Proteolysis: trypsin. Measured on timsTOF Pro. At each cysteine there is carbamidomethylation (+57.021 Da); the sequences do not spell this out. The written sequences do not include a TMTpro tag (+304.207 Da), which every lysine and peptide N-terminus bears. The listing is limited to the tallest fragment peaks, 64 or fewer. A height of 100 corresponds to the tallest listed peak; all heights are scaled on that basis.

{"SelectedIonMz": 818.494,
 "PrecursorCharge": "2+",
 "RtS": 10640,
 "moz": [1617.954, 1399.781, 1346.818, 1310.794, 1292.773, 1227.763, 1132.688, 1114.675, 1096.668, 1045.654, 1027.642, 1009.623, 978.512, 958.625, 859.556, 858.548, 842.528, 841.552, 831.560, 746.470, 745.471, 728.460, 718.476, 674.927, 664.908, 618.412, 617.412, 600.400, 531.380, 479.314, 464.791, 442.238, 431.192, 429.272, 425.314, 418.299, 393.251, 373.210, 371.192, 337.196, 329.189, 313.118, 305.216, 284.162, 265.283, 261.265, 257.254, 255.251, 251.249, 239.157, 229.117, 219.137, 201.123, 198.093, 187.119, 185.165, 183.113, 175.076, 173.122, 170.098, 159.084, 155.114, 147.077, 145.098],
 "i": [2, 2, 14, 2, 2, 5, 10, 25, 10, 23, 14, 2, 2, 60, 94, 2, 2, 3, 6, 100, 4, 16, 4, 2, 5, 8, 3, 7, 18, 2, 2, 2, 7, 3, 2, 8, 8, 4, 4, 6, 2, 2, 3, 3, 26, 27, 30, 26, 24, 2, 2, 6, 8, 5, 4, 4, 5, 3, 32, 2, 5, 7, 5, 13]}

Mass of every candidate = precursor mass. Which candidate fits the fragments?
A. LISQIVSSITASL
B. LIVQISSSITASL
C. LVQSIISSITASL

Option A, LISQIVSSITASL. For the b and y ions, the match counts are 10 for A, 7 for B and 6 for C.

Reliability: high
Interpreted peaks: 201.123 y2-H2O | 219.137 y2 | 305.216 whole tag | 373.210 y4-H2O | 418.299 b1 | 531.380 b2 | 600.400 b3-H2O | 618.412 b3 | 718.476 a4 | 728.460 b4-H2O | 746.470 b4 | 831.560 a5 | 841.552 b5-H2O | 842.528 b5-NH3 | 859.556 b5 | 958.625 b6 | 1027.642 b7-H2O | 1045.654 b7 | 1114.675 b8-H2O | 1132.688 b8 | 1227.763 b9-H2O | 1346.818 b10